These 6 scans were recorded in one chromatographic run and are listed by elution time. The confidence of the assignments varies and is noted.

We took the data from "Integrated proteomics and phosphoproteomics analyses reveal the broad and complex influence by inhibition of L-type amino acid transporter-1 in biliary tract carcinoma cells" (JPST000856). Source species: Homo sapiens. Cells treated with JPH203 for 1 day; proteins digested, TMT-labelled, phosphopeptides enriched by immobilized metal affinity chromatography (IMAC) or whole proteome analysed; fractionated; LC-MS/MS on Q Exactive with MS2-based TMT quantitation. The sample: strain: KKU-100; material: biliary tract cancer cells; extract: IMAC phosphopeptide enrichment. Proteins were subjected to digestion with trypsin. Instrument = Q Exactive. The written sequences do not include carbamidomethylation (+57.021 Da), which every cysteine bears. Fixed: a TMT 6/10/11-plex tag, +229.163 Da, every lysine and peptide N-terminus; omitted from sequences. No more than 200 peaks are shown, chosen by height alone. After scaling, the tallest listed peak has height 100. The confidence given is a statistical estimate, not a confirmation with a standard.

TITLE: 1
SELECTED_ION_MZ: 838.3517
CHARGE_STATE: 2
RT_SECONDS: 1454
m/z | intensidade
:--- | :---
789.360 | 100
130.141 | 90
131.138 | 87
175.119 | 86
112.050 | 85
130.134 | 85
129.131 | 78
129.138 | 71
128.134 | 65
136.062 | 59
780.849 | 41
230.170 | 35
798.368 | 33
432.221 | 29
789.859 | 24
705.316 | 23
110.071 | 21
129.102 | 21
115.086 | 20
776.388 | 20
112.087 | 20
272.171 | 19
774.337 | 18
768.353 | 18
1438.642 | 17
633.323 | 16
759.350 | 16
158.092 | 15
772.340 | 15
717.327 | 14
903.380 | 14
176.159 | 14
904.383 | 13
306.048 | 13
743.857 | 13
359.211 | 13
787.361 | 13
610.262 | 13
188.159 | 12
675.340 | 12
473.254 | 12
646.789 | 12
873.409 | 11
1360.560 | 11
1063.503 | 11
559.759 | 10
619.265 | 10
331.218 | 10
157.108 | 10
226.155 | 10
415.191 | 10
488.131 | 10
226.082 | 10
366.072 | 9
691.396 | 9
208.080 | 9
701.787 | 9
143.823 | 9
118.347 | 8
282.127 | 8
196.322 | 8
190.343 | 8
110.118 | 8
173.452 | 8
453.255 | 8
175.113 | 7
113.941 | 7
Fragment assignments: 112.09 = R-17 immonium, 128.13 = reporter, 129.13 = reporter, 129.14 = reporter, 130.13 = reporter, 130.14 = reporter, 131.14 = reporter, 157.11 = y1-18, 158.09 = y1-17, 175.12 = y1, 230.17 = tag ion, 331.22 = a1, 359.21 = b1, 415.19 = y3-17, 432.22 = y3, 610.26 = y10-98^2+, 675.34 = b3, 705.32 = y6, 774.34 = y7-98, 787.36 = b4-17, 789.36 = parent-98^2+, 789.86 = parent-98^2+ M+1, 873.41 = b5-98, 903.38 = y8-98, 904.38 = y8-98 M+1
Sequence: ECRES(+79.97)GSEQER, 95%
Modified residues: phosphorylation on S5; Cleavages seen: 5 of 10; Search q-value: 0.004; Organism: Homo sapiens

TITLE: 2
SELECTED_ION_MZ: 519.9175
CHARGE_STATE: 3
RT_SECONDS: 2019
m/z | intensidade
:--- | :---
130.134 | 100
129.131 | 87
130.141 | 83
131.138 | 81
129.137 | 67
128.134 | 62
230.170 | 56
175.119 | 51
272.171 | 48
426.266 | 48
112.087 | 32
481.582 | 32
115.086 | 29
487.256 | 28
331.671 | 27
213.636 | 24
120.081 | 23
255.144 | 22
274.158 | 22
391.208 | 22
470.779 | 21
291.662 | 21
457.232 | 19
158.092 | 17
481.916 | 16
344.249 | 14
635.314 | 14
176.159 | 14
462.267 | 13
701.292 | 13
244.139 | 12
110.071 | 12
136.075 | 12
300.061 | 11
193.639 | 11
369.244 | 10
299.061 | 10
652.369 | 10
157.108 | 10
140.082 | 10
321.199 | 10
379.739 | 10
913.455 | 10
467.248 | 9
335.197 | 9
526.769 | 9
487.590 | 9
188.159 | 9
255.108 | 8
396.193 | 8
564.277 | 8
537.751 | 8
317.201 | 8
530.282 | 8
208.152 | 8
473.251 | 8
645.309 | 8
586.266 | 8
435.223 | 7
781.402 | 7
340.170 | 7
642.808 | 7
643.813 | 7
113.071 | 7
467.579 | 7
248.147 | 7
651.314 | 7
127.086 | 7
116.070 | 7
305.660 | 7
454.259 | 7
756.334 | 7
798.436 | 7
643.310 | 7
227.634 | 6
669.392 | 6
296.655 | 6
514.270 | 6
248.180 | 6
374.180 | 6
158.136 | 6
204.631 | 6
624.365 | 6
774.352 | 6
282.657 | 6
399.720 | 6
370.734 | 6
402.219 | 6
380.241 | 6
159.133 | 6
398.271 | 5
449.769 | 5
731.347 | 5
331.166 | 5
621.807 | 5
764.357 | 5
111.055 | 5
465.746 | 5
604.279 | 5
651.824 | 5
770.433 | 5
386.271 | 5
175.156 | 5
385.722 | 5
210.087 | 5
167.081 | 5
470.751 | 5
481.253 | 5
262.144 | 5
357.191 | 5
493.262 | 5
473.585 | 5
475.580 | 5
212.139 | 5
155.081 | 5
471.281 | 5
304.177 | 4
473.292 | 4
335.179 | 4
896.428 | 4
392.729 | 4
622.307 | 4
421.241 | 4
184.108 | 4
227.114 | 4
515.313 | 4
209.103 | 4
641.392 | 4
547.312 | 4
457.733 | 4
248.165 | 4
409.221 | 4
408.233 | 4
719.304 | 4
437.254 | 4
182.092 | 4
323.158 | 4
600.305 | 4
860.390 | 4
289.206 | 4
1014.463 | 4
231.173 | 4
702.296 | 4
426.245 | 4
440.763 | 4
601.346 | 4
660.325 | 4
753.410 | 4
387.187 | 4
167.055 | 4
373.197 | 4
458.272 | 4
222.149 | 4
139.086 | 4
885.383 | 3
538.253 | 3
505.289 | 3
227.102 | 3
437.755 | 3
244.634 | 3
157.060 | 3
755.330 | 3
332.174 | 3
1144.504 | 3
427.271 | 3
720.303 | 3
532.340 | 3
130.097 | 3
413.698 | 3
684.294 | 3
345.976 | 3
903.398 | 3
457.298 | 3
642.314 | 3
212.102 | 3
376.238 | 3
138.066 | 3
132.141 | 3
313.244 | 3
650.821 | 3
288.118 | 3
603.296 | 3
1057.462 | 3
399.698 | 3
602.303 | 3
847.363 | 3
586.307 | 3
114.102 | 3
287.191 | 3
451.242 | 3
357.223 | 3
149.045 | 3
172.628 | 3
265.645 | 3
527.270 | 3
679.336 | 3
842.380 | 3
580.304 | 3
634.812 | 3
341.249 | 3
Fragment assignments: 112.09 = R-17 immonium, 120.08 = F immonium, 128.13 = reporter, 129.13 = reporter, 129.14 = reporter, 130.13 = reporter, 130.14 = reporter, 131.14 = reporter, 132.14 = reporter M+1, 157.11 = y1-18, 158.09 = y1-17, 175.12 = y1, 193.64 = b1^2+, 213.64 = b2-17^2+, 222.15 = b2^2+, 230.17 = tag ion, 231.17 = tag ion M+1, 244.14 = y2-98, 274.16 = y4-98^2+, 331.67 = y5-98^2+, 332.17 = y5-98^2+ M+1, 335.20 = b4^2+, 386.27 = b1, 391.21 = y3-98, 396.19 = y6-98^2+, 399.72 = b5^2+, 426.27 = b2-17, 427.27 = b2-17 M+1, 457.23 = b6^2+, 457.73 = b6^2+ M+1, 487.26 = parent-98^3+, 487.59 = parent-98^3+ M+1, 526.77 = b7-17^2+, 527.27 = b7-17^2+ M+1, 537.75 = y9-98^2+, 538.25 = y9-98^2+ M+1, 547.31 = y4-98, 600.31 = b8-17^2+, 641.39 = a4, 669.39 = b4, 770.43 = a5, 781.40 = b5-17, 798.44 = b5, 896.43 = b6-17, 913.46 = b6
Sequence: RGPEEDRFS(+79.97)R, 99%
Modified residues: phosphorylation on S9; Cleavages seen: 6 of 9; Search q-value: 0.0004; Organism: Homo sapiens

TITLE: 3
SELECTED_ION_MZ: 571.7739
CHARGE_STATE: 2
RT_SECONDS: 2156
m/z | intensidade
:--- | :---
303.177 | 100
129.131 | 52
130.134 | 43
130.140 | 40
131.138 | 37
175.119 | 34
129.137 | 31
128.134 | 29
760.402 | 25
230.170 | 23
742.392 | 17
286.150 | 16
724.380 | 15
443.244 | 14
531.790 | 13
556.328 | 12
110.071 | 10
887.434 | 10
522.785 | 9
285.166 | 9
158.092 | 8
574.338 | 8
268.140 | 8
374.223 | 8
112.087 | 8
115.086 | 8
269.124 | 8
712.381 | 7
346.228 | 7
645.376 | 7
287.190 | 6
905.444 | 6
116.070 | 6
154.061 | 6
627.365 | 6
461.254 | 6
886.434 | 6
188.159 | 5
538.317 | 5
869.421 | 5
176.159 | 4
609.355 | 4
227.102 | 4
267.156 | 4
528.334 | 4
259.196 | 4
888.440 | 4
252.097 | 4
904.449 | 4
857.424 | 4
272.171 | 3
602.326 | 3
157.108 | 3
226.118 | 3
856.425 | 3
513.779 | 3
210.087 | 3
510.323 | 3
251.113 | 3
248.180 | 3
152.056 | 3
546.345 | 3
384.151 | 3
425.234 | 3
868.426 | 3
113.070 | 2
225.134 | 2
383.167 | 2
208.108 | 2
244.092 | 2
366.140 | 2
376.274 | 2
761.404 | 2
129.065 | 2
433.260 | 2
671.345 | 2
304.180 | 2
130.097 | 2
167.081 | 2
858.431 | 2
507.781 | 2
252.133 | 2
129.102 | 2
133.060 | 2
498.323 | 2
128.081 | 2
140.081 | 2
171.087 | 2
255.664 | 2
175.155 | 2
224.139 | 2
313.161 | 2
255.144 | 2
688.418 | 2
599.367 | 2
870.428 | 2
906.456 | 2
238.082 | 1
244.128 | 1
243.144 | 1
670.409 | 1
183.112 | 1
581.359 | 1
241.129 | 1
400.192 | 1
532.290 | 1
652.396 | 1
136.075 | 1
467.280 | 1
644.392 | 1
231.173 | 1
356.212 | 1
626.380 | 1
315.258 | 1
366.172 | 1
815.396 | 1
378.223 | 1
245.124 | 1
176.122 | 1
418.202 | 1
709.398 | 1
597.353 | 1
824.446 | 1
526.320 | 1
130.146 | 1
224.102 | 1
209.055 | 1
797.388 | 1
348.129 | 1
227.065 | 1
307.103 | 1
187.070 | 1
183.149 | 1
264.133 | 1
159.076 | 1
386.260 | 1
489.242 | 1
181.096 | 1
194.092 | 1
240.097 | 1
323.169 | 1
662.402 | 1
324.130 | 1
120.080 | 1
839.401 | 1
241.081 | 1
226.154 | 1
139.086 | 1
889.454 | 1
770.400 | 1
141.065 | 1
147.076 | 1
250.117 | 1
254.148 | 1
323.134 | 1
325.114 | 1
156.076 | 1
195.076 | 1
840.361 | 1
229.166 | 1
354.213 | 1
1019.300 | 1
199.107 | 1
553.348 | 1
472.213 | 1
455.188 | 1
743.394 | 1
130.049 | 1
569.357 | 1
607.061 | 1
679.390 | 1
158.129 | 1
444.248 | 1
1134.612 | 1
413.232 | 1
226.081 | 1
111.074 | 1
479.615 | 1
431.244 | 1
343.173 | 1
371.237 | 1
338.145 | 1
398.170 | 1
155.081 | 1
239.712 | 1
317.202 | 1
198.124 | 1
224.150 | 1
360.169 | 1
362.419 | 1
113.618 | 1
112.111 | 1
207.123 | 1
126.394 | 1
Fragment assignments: 112.09 = R-17 immonium, 128.13 = reporter, 129.13 = reporter, 129.14 = reporter, 130.13 = reporter, 130.14 = reporter, 130.15 = reporter, 131.14 = reporter, 157.11 = y1-18, 158.09 = y1-17, 159.08 = int. AD-28, 175.12 = y1, 176.12 = y1 M+1, 187.07 = int. AD, 230.17 = tag ion, 231.17 = tag ion M+1, 244.09 = int. DQ, 245.12 = y4^2+, 259.20 = a1, 285.17 = y2-18, 286.15 = y2-17, 287.19 = b1, 303.18 = y2, 304.18 = y2 M+1, 346.23 = a2, 356.21 = b2-18, 374.22 = b2, 400.19 = y3-18, 418.20 = y3, 443.24 = b3-98, 444.25 = b3-98 M+1, 472.21 = y4-17, 489.24 = y4, 522.79 = parent-98^2+, 556.33 = b4-98, 602.33 = y5, 627.37 = b5-98, 671.35 = y6-98, 742.39 = b6-98, 743.39 = b6-98 M+1, 840.36 = b6
Sequence: GSS(+79.97)LADQR, 98%
Modified residues: phosphorylation on S3; Cleavages seen: 7 of 7; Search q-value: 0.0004; Organism: Homo sapiens

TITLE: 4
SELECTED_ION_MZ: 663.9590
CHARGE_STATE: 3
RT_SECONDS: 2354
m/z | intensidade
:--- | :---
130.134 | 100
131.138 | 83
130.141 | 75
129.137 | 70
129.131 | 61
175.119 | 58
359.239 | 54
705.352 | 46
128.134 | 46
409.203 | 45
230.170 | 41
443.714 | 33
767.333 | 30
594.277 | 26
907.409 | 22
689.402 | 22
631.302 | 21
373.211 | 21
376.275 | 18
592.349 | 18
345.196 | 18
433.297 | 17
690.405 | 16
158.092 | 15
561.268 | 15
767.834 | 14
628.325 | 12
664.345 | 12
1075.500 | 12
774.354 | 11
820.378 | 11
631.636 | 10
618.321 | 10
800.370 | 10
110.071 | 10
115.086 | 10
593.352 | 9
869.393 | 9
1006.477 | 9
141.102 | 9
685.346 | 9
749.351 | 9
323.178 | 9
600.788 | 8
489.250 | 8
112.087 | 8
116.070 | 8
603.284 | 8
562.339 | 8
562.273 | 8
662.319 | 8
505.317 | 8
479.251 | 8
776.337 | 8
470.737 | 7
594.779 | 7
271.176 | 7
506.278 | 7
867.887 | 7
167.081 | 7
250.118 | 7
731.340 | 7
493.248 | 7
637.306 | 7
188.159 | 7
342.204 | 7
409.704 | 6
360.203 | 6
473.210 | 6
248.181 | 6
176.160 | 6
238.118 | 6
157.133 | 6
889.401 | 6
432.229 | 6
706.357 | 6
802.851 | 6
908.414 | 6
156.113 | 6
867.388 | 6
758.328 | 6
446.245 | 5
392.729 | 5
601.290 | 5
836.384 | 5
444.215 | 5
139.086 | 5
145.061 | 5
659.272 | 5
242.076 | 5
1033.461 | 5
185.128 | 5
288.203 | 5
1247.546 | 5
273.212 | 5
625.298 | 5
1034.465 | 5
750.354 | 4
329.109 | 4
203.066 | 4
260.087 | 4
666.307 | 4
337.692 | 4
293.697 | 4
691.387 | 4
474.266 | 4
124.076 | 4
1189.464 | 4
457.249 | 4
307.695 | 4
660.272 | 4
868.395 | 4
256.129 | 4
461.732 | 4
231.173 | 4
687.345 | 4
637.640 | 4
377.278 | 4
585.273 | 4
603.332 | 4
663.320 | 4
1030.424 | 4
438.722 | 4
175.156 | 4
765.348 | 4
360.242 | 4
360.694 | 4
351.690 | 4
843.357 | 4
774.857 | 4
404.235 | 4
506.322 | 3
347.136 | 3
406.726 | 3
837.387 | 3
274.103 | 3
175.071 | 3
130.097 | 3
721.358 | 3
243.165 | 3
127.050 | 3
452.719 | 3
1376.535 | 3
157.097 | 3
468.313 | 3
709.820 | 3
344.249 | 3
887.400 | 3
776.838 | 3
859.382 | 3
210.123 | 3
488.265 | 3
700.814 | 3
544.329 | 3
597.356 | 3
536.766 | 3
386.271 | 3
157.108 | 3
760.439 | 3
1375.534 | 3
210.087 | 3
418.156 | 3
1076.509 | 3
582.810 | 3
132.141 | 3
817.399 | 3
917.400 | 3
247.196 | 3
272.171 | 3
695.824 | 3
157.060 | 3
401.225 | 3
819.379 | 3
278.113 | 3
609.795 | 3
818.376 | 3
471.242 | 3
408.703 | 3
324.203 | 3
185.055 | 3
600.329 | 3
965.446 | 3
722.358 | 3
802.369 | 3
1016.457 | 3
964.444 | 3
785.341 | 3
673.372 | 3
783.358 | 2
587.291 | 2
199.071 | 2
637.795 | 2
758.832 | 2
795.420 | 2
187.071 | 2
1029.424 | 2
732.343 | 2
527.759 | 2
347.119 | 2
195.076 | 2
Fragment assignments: 112.09 = R-17 immonium, 127.05 = int. SG-18, 128.13 = reporter, 129.13 = reporter, 129.14 = reporter, 130.13 = reporter, 130.14 = reporter, 131.14 = reporter, 132.14 = reporter M+1, 145.06 = int. SG, 157.11 = y1-18, 157.13 = int. AL-28, 158.09 = y1-17, 175.07 = int. SD-28, 175.12 = y1, 185.06 = int. SD-18, 185.13 = int. AL, 187.07 = int. DA, 203.07 = int. SD, 230.17 = tag ion, 231.17 = tag ion M+1, 242.08 = int. DSG-18, 260.09 = int. DSG, 271.18 = y2-17, 274.10 = int. SDA, 288.20 = y2, 323.18 = b4^2+, 345.20 = b1, 347.12 = int. SDSG, 351.69 = b5^2+, 359.24 = y3, 360.24 = y3 M+1, 404.24 = a2, 409.20 = b6^2+, 409.70 = b6^2+ M+1, 432.23 = b2, 443.71 = b7-98^2+, 444.22 = b7-98^2+ M+1, 474.27 = y4, 489.25 = b3, 493.25 = b8-98^2+, 536.77 = b9-98^2+, 594.28 = b10-98^2+, 594.78 = b10-98^2+ M+1, 618.32 = y6, 628.33 = b4-17, 631.30 = parent-98^3+, 631.64 = parent-98^3+ M+1, 637.80 = b11-98^2+, 666.31 = b12-98^2+, 685.35 = b5-17, 687.35 = y7-18, 705.35 = y7, 706.36 = y7 M+1, 709.82 = b13-98^2+, 767.33 = b14-98^2+, 767.83 = b14-98^2+ M+1, 774.35 = y16-98^2+, 774.86 = y16-98^2+ M+1, 800.37 = b6-17, 802.37 = y8-18, 802.85 = b15-98^2+, 817.40 = b6, 820.38 = y8, 889.40 = y9-18, 907.41 = y9, 908.41 = y9 M+1, 1006.48 = y10, 1075.50 = y11-98, 1076.51 = y11-98 M+1, 1247.55 = y13-98
Sequence: DSGRGDS(+79.97)VSDSGSDALR, 99%
Modified residues: phosphorylation on S7; Cleavages seen: 15 of 16; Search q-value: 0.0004; Organism: Homo sapiens

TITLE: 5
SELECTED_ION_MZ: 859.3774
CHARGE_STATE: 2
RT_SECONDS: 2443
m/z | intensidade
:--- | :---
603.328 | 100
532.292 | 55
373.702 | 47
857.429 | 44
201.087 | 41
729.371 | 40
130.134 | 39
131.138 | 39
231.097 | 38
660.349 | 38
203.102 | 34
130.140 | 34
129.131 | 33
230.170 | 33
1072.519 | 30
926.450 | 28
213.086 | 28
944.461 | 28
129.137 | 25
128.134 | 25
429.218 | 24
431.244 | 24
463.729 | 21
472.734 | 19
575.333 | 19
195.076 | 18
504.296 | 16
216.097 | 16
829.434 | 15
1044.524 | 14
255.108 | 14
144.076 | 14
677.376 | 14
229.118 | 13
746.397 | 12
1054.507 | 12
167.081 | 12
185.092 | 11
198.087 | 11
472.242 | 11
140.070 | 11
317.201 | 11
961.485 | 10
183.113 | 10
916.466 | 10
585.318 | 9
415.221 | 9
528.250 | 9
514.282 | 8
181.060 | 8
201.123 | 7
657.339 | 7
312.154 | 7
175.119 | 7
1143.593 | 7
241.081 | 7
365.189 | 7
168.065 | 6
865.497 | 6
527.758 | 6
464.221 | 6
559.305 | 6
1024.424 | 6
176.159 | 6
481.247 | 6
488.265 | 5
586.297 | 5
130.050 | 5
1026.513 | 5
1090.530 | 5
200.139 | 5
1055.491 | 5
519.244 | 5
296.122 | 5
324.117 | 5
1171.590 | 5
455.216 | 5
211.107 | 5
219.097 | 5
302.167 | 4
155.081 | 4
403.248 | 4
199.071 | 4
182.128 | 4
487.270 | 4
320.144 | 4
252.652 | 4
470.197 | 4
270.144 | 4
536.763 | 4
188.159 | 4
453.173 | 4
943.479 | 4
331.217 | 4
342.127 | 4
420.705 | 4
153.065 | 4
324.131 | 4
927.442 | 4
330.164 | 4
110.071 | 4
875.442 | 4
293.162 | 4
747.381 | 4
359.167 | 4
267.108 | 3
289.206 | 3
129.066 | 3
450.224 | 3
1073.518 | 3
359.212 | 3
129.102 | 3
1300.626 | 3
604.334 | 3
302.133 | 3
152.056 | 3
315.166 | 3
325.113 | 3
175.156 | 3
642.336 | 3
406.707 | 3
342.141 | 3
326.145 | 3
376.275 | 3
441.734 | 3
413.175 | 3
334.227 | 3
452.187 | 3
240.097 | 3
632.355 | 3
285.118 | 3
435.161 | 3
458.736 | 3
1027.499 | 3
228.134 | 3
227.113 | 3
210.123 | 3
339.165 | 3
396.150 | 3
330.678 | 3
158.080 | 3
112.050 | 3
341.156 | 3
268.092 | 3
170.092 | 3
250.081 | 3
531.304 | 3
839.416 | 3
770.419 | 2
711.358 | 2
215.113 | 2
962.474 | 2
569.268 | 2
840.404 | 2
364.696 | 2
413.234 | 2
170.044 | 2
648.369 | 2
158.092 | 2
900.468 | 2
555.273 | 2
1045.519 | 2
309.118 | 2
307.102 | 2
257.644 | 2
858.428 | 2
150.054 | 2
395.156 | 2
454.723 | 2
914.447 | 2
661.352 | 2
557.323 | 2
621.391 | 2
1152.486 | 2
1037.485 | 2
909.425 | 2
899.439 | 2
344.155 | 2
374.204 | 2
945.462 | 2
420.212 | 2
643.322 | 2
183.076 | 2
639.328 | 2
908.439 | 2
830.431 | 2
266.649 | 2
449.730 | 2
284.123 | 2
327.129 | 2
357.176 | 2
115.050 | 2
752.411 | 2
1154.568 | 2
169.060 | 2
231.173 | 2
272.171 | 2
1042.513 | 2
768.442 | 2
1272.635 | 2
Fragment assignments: 128.13 = reporter, 129.13 = reporter, 129.14 = reporter, 130.13 = reporter, 130.14 = reporter, 131.14 = reporter, 198.09 = int. AGS-18, 201.09 = y2-18, 216.10 = int. AGS, 219.10 = y2, 230.17 = tag ion, 231.17 = tag ion M+1, 289.21 = a1, 302.13 = y3-18, 312.15 = int. VET-18, 317.20 = b1, 320.14 = y3, 330.16 = int. VET, 339.17 = int. QVE-18, 344.16 = int. NTAG, 357.18 = int. QVE, 403.25 = a2, 413.23 = b2-18, 431.24 = b2, 504.30 = a3, 514.28 = b3-18, 532.29 = b3, 575.33 = a4, 585.32 = b4-18, 586.30 = b4-17, 603.33 = b4, 604.33 = b4 M+1, 632.36 = a5, 642.34 = b5-18, 643.32 = b5-17, 660.35 = b5, 661.35 = b5 M+1, 729.37 = b6-18, 747.38 = b6, 857.43 = b7-18, 858.43 = b7-18 M+1, 875.44 = b7, 944.46 = b8-98, 945.46 = b8-98 M+1, 1024.42 = b8-18, 1072.52 = b9-98, 1073.52 = b9-98 M+1, 1152.49 = b9-18, 1171.59 = b10-98, 1300.63 = b11-98
Sequence: SNTAGSQS(+79.97)QVETEA, 65%; alternatively SNTAGS(+79.97)QSQVETEA, 35%
The doubt is over which residue is modified.
Organism: Homo sapiens

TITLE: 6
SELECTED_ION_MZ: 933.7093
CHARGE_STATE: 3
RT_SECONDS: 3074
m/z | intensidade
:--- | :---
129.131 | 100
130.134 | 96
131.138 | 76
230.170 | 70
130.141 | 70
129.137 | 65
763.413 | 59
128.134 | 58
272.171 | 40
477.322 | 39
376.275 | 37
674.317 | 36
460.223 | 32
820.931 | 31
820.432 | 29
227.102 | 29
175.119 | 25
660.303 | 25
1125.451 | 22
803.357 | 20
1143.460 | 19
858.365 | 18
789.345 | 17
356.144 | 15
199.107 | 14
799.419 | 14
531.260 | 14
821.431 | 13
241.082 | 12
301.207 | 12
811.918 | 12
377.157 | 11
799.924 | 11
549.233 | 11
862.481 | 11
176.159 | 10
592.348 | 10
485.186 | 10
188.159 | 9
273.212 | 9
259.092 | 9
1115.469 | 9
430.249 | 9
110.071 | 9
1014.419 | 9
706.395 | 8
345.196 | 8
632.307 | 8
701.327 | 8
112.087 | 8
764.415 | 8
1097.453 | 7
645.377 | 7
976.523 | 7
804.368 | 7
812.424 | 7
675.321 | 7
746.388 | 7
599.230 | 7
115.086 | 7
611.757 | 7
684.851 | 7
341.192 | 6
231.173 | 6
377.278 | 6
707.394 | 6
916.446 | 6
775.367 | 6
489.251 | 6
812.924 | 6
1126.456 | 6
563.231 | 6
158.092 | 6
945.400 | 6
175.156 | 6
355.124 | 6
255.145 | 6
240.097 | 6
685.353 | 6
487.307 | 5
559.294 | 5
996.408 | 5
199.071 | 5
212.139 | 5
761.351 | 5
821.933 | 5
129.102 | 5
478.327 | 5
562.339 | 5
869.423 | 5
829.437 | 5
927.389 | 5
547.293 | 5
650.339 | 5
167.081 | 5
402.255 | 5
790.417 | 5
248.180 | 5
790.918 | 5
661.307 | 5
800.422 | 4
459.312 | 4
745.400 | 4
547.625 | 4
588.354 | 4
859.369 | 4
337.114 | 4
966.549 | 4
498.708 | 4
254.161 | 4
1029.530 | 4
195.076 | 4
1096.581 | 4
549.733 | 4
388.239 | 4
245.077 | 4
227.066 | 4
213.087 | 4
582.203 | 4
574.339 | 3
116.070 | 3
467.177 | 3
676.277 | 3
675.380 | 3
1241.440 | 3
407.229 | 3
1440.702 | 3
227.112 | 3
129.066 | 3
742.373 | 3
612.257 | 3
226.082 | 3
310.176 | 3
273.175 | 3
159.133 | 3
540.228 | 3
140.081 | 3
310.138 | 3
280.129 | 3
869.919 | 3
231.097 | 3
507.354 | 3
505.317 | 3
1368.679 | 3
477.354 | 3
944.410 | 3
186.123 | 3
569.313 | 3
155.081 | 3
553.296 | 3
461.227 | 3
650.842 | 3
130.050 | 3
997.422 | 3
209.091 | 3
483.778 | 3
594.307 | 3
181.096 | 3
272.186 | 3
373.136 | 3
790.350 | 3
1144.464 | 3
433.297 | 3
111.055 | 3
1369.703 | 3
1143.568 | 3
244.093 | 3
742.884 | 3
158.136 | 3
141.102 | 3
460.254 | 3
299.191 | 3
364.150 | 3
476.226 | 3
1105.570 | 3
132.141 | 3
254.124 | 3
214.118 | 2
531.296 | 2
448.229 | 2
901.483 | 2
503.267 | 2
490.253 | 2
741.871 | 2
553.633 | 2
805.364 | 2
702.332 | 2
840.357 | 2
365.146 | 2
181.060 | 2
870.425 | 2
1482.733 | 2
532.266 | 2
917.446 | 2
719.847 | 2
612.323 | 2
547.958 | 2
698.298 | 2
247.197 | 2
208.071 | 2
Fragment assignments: 128.13 = reporter, 129.13 = reporter, 129.14 = reporter, 130.13 = reporter, 130.14 = reporter, 131.14 = reporter, 132.14 = reporter M+1, 230.17 = tag ion, 231.17 = tag ion M+1, 345.20 = b1, 355.12 = int. EEN-18, 356.14 = int. EPE, 373.14 = int. EEN, 376.28 = y1, 377.28 = y1 M+1, 459.31 = y2-18, 460.22 = b2, 461.23 = b2 M+1, 477.32 = y2, 478.33 = y2 M+1, 485.19 = int. EPEE, 503.27 = a3, 531.26 = b3, 532.27 = b3 M+1, 574.34 = y3-18, 592.35 = y3, 599.23 = int. PEEEN, 632.31 = a4, 660.30 = b4, 661.31 = b4 M+1, 698.30 = int. PEEENV, 706.40 = y4, 707.39 = y4 M+1, 745.40 = y5-18, 746.39 = y5-17, 761.35 = a5, 763.41 = y5, 764.42 = y5 M+1, 789.35 = b5, 790.35 = b5 M+1, 858.37 = b6-98, 859.37 = b6-98 M+1, 862.48 = y6, 945.40 = b7-98, 976.52 = y7, 1105.57 = y8, 1241.44 = b9-98
Sequence: DDAEES(+79.97)SS(+79.97)EPEEENVGNDTK, 70%; alternatively DDAEESS(+79.97)S(+79.97)EPEEENVGNDTK, 25%; alternatively DDAEES(+79.97)S(+79.97)SEPEEENVGNDTK, 5%
The doubt is over which residue is modified.
Organism: Homo sapiens